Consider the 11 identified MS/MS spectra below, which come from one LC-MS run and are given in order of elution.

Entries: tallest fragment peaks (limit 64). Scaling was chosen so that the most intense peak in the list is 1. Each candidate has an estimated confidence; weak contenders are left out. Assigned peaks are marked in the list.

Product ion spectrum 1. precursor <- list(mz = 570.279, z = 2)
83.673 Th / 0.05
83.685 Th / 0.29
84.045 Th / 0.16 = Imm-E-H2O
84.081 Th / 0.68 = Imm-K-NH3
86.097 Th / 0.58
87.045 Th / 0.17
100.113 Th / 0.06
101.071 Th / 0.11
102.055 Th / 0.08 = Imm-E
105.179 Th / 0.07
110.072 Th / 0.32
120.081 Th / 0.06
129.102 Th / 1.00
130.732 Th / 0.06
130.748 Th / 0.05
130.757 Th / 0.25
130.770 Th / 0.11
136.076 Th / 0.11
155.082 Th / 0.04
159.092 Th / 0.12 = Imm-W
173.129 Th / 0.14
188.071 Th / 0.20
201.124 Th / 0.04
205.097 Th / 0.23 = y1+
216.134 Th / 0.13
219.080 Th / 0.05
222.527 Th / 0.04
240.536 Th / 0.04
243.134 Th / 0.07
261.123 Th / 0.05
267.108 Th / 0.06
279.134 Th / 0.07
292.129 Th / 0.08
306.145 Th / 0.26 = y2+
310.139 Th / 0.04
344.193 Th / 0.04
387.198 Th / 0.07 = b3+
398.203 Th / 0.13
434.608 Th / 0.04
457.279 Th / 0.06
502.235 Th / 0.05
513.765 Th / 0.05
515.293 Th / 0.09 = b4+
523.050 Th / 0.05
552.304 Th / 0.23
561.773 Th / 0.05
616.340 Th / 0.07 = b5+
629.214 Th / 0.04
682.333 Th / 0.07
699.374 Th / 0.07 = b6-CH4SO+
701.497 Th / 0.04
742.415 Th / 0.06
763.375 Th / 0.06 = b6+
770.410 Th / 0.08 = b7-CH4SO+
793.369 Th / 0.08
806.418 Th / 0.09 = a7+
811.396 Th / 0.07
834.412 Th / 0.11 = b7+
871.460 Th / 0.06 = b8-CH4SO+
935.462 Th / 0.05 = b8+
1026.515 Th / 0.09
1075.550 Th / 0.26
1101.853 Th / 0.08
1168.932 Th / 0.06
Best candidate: RTEKTM(ox)ATW
Est. probability: 90%
Lower-ranked matches: none
Share of listed intensity explained: 28% | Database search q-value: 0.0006 | Species: Homo sapiens

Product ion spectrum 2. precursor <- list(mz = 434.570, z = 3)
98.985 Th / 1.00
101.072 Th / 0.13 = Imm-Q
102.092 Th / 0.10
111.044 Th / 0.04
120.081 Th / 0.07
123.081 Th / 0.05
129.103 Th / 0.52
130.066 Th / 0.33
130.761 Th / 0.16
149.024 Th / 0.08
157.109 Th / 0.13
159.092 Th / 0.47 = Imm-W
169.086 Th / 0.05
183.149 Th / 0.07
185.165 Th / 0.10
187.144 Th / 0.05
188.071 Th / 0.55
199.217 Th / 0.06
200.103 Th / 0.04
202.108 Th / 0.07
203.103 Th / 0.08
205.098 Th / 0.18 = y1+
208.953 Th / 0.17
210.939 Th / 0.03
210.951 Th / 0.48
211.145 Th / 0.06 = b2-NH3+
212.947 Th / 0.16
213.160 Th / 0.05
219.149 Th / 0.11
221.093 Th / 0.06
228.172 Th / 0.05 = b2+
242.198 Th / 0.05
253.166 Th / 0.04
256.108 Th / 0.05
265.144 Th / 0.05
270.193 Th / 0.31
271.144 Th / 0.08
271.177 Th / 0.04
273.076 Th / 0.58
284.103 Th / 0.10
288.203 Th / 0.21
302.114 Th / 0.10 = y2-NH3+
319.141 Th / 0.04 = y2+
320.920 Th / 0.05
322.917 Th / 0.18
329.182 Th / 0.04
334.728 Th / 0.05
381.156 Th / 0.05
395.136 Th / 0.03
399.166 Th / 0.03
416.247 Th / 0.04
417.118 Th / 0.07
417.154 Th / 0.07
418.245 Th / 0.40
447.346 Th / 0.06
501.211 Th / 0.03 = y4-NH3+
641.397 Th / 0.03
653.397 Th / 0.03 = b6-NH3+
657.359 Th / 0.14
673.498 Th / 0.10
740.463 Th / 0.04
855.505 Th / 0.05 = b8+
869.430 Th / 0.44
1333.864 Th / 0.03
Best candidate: KVKLSNNAQNW
Est. probability: 90%
Lower-ranked matches: none
Share of listed intensity explained: 13% | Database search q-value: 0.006 | Species: Homo sapiens

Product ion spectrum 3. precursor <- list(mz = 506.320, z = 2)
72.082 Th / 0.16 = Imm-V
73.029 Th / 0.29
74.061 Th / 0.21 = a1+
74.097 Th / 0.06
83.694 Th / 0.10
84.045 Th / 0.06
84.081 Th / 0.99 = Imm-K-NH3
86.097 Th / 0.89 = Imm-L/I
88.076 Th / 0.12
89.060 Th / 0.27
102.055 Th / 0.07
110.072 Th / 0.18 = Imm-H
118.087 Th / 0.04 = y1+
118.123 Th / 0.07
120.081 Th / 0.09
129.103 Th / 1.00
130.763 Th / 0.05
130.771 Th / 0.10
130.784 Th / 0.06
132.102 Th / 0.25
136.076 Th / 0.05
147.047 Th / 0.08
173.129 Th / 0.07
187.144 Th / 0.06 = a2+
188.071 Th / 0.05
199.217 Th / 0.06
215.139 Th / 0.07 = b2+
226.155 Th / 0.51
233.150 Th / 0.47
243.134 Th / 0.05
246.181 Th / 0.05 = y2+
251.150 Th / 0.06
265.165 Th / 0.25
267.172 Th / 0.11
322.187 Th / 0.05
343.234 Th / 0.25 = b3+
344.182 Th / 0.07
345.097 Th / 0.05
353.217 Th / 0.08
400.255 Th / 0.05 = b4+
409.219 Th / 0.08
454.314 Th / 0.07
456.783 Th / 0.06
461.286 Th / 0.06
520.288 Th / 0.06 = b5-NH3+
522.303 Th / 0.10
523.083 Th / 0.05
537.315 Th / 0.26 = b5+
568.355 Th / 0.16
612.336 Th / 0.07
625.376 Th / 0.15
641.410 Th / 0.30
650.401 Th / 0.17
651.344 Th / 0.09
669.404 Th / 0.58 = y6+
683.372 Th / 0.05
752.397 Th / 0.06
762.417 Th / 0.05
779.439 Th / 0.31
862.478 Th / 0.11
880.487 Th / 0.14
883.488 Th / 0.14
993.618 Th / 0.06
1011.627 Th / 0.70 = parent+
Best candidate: TLKGHTKKV
Est. probability: 99%
Lower-ranked matches: none
Share of listed intensity explained: 40% | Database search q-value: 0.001 | Species: Homo sapiens
Likely interfering peptide: KSLAHLETL, charge 2, m/z 506.30; its peaks: y1+ 132.102, y2+ 233.150, y5+ 612.336, b6+ 650.401, y6+ 683.372, b7+ 779.439, b8+ 880.487, y8+ 883.488

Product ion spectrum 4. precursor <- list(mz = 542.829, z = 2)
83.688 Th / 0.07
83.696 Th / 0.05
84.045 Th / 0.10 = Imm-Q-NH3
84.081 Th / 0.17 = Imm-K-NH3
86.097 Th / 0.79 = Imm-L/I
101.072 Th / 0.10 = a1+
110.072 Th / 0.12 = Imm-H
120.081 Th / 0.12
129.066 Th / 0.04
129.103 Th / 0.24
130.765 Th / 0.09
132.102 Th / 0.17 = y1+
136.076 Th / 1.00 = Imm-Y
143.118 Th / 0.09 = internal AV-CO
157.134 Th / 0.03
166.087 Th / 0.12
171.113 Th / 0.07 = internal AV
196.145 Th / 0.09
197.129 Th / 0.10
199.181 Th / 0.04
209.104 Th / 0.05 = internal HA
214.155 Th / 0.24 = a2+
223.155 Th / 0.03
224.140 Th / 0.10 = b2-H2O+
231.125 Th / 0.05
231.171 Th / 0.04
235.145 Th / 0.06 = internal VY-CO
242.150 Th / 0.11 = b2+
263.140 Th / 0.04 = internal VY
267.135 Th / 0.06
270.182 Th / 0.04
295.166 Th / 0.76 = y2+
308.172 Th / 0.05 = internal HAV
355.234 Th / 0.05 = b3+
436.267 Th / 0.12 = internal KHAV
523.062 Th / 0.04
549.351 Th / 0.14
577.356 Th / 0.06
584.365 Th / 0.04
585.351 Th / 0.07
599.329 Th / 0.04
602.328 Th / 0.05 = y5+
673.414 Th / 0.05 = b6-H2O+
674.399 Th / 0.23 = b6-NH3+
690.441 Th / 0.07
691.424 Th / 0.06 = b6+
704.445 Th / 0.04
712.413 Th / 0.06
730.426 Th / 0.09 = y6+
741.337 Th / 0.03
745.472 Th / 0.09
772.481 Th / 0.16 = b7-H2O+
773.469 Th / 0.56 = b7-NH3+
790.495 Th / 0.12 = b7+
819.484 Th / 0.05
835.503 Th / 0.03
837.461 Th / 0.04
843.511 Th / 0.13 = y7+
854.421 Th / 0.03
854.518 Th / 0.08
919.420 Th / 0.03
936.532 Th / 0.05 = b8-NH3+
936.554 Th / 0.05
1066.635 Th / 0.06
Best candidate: QLIKHAVYL
Est. probability: 99%
Lower-ranked matches: none
Share of listed intensity explained: 71% | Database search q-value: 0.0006 | Species: Homo sapiens

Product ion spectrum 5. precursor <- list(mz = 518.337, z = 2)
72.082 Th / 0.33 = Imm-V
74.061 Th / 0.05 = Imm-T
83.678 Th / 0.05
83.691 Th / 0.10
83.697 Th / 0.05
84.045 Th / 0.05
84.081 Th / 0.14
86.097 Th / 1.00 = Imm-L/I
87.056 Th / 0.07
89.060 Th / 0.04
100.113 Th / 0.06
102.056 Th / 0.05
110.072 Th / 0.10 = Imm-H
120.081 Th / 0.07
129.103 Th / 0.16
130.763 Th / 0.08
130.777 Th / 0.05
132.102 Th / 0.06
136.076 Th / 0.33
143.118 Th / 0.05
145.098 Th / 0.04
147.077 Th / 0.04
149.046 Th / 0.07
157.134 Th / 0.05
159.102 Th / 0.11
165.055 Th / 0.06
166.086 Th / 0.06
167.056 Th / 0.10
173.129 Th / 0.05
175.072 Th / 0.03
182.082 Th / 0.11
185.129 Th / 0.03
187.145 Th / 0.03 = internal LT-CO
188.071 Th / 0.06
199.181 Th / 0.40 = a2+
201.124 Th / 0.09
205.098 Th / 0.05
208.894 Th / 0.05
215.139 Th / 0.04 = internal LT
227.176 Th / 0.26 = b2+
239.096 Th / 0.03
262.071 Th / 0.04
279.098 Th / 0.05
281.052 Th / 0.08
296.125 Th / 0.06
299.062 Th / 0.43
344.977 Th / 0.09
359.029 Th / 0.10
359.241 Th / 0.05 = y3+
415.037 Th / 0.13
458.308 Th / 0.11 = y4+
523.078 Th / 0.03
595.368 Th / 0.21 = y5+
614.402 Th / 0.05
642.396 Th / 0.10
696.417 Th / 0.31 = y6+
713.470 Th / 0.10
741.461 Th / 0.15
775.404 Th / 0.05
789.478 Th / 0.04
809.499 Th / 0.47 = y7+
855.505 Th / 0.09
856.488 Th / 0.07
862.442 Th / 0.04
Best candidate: IILTHVIRA
Est. probability: 99%
Lower-ranked matches: none
Share of listed intensity explained: 45% | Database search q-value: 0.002 | Species: Homo sapiens

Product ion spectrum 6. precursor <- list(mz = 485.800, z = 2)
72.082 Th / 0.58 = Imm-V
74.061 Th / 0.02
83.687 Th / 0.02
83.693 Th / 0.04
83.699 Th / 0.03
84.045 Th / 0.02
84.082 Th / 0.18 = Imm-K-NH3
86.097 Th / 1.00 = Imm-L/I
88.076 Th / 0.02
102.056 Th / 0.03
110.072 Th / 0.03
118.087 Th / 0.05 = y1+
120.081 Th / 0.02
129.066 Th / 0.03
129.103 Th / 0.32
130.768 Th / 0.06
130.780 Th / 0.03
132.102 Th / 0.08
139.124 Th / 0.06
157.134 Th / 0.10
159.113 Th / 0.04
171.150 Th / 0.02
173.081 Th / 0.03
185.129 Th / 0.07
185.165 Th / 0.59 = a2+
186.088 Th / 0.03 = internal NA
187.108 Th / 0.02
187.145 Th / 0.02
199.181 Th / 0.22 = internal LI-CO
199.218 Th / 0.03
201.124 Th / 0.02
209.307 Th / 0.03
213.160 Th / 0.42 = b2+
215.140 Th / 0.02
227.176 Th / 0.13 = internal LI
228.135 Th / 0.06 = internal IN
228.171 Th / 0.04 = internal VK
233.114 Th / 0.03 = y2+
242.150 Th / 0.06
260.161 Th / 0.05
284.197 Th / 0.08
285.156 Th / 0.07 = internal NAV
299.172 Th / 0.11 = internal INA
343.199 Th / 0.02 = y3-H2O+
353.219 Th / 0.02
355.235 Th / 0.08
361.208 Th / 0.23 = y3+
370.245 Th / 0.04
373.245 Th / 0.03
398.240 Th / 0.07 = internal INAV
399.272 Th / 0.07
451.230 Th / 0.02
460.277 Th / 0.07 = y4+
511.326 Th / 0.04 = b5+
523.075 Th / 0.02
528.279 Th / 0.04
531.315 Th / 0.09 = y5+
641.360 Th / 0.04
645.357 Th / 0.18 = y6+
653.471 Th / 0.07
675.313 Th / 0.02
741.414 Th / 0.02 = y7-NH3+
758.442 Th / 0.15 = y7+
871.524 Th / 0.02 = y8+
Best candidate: VLINAVKDV
Est. probability: 99%
Lower-ranked matches: none
Share of listed intensity explained: 70% | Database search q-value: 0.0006 | Species: Homo sapiens

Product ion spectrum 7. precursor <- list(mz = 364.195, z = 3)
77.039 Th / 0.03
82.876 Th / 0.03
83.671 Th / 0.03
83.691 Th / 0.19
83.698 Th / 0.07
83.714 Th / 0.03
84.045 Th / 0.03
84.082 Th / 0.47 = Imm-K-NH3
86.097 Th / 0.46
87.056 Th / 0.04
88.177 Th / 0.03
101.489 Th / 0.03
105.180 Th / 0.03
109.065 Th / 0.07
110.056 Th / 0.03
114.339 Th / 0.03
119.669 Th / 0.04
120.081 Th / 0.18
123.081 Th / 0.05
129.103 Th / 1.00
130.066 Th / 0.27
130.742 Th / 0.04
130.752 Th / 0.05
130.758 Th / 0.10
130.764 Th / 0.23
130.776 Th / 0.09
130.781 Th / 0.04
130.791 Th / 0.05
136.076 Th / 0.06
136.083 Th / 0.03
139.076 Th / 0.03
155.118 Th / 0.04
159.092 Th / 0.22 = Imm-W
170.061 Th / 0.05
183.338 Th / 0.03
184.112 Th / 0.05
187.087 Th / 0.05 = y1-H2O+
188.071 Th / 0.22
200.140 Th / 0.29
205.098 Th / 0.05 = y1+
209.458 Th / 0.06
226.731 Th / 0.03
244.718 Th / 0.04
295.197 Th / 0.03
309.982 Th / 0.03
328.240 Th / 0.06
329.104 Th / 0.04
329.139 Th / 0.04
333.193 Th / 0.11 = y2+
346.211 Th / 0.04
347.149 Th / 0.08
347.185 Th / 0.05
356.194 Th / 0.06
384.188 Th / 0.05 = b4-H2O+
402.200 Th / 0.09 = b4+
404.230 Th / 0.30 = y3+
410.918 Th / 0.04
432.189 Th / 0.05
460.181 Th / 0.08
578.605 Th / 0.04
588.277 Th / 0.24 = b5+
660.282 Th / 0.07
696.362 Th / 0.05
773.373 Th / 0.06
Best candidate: KTGDWVAKW
Est. probability: 99%
Lower-ranked matches: none
Share of listed intensity explained: 24% | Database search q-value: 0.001 | Species: Homo sapiens

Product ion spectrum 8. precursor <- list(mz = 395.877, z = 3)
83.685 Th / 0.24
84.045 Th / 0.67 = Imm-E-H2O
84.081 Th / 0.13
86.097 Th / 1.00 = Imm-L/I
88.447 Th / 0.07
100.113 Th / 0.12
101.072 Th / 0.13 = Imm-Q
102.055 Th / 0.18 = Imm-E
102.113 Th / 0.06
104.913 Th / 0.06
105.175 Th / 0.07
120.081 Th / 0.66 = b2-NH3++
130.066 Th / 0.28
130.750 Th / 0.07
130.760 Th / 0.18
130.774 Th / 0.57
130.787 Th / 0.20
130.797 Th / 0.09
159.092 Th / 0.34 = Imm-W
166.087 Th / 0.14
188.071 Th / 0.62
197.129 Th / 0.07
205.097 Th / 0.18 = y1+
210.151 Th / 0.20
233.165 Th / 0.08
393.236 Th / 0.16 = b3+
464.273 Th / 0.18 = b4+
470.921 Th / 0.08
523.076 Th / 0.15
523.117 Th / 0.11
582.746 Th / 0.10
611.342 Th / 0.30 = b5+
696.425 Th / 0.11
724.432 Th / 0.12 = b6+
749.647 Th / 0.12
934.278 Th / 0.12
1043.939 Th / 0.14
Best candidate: RVHAFLEQW
Est. probability: 99%
Lower-ranked matches: none
Share of listed intensity explained: 48% | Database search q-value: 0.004

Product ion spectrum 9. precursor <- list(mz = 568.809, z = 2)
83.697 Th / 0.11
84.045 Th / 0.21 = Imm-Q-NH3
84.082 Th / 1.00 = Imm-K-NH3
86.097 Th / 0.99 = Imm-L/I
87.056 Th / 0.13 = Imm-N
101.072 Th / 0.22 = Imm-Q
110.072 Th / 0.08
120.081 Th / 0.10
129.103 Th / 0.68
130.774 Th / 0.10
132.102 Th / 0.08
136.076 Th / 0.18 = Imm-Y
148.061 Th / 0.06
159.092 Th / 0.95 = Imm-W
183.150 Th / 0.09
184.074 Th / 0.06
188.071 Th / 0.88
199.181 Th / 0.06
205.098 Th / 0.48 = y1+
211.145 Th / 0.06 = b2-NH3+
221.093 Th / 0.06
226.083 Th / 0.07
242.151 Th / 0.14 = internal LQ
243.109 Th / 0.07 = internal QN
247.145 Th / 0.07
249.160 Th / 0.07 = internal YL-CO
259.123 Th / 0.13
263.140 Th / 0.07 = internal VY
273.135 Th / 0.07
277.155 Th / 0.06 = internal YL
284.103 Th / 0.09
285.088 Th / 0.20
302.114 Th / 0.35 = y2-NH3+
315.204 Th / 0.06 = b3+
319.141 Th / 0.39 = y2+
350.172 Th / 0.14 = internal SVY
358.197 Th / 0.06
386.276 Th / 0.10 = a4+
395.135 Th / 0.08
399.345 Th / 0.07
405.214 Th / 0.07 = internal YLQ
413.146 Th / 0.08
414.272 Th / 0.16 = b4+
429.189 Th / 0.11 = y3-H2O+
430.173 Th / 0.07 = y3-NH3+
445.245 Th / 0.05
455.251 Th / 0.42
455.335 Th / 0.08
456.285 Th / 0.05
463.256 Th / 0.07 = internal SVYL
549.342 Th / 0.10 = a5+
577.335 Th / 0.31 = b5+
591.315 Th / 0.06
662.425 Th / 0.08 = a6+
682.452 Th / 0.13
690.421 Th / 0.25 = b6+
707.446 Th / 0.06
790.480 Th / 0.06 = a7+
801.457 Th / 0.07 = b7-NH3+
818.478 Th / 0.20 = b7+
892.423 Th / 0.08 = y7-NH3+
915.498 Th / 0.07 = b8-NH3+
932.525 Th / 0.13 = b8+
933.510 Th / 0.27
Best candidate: KVSVYLQNW
Est. probability: 99%
Lower-ranked matches: none
Share of listed intensity explained: 63% | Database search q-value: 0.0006 | Species: Homo sapiens

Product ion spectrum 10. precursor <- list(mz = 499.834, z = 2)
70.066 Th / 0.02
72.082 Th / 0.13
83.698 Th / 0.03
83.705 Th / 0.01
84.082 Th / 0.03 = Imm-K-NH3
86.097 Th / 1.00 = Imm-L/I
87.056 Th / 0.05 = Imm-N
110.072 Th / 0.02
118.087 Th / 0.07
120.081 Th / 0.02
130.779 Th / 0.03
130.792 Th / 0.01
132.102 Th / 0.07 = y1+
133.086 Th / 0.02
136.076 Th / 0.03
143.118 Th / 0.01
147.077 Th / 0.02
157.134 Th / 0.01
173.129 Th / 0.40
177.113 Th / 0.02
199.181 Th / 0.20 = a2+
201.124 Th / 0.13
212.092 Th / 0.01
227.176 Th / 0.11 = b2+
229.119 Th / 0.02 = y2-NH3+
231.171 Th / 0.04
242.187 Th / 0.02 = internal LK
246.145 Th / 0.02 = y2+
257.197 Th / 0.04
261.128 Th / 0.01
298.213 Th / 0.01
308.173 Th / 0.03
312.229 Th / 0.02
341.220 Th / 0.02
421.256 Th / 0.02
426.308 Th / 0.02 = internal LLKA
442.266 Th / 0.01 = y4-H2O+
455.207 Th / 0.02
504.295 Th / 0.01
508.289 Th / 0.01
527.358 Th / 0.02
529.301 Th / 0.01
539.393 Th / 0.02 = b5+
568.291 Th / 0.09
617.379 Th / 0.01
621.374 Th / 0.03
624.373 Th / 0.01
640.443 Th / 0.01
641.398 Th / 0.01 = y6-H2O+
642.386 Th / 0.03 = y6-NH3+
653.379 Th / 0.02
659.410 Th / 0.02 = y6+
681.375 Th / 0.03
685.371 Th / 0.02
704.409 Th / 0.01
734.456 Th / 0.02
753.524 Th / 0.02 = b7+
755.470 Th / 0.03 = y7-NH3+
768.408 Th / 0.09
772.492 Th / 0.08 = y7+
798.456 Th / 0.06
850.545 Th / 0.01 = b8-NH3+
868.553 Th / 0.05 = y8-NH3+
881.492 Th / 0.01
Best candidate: ILLKALTNL
Est. probability: 98%
Lower-ranked matches: none
Share of listed intensity explained: 52% | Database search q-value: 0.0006 | Species: Homo sapiens

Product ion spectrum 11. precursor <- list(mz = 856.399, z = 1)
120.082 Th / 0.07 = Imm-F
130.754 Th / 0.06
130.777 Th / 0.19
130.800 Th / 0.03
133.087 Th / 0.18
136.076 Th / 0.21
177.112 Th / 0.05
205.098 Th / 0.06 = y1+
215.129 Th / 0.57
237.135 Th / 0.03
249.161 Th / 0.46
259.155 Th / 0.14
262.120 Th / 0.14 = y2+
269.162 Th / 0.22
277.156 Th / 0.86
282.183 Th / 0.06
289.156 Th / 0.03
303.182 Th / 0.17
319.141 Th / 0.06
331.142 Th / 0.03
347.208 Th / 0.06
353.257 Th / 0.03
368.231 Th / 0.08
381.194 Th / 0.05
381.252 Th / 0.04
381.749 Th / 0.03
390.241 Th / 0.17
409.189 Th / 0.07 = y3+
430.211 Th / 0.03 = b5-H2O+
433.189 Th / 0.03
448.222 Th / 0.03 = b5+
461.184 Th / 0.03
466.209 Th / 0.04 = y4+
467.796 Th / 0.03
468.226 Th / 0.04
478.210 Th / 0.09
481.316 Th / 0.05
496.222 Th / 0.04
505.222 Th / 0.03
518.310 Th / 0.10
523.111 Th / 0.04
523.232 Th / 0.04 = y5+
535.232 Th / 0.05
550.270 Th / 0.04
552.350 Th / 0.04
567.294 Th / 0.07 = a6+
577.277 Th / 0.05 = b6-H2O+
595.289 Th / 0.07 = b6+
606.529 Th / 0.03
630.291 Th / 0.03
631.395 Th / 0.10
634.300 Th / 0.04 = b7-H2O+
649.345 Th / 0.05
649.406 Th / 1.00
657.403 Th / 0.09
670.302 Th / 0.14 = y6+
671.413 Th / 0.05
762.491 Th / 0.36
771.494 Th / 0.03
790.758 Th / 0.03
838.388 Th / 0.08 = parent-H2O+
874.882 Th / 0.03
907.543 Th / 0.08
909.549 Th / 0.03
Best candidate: VSFGGFGW
Est. probability: 90%
Lower-ranked matches: none
Share of listed intensity explained: 13% | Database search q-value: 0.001 | Species: Homo sapiens

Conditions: Material from Homo sapiens was analysed. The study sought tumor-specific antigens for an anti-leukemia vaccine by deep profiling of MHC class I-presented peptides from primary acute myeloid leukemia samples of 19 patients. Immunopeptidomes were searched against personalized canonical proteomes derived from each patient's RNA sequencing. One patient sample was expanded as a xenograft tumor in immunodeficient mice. The sample: material: leukemic blasts; clinical group: acute myeloid leukemia; extract: MHC class I peptides. No protease was used to prepare these peptides. The instrument in this experiment was Q Exactive HF.